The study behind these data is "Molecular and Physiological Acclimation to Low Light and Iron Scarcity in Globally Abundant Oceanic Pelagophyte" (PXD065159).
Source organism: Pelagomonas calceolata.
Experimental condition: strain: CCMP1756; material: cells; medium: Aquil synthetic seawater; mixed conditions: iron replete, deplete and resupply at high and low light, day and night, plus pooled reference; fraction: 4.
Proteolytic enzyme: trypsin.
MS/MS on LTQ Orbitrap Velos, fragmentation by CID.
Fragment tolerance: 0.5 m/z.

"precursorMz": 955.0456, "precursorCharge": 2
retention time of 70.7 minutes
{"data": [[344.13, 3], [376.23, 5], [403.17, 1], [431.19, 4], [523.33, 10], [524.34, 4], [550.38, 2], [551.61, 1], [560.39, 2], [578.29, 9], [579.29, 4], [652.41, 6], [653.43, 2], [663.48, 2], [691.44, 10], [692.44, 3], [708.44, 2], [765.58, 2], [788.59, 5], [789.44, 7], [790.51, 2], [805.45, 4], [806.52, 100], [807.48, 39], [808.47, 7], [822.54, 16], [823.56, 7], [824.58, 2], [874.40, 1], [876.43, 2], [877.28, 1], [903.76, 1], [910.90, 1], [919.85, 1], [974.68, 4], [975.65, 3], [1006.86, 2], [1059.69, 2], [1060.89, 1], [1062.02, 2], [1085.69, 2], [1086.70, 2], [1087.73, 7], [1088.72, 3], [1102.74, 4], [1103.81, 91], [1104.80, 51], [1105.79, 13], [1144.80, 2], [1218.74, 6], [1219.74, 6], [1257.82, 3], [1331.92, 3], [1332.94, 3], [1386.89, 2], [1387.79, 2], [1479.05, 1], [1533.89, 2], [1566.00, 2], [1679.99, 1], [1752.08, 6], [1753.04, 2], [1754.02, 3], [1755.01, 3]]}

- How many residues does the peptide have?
  Length: 13 residues.

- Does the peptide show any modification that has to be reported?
  Yes, namely a TMT 6/10/11-plex tag on the N-terminus and a TMT 6/10/11-plex tag on K13.

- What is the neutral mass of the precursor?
  Result 1908.077 Da; calc: (m/z − 1.00728) × 2.

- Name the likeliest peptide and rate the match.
  1. (tmt)-NSFLDPAIGLEFK(tmt), probability 0.99

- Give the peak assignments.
  806.52 = b5, 1103.81 = y8, 1104.80 = y8 isotope, 807.48 = b5 isotope, 822.54 = y5, 523.33 = y2, 691.44 = b4, 578.29 = b3, 823.56 = y5 isotope, 1087.73 = b8, 789.44 = b5-NH3, 652.41 = y3, 1218.74 = y9, 376.23 = y1, 788.59 = b5-H2O, 431.19 = b2, 579.29 = b3 isotope, 524.34 = y2 isotope, 974.68 = b7, 805.45 = y5-NH3, 1088.72 = b8 isotope, 344.13 = b1, 975.65 = b7 isotope, 1331.92 = y10, 1257.82 = b10, 692.44 = b4 isotope, 560.39 = b3-H2O, 1086.70 = y8-NH3, 1085.69 = y8-H2O, 1386.89 = b11, 1144.80 = b9, 653.43 = y3 isotope, 765.58 = y4, 790.51 = b5-NH3 isotope, 1533.89 = b12, 1387.79 = b11 isotope

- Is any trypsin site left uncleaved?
  No missed sites.

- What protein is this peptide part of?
  Uncharacterized protein (PECAL_1P15280, A0A8J2SCH4), residues 120 to 132.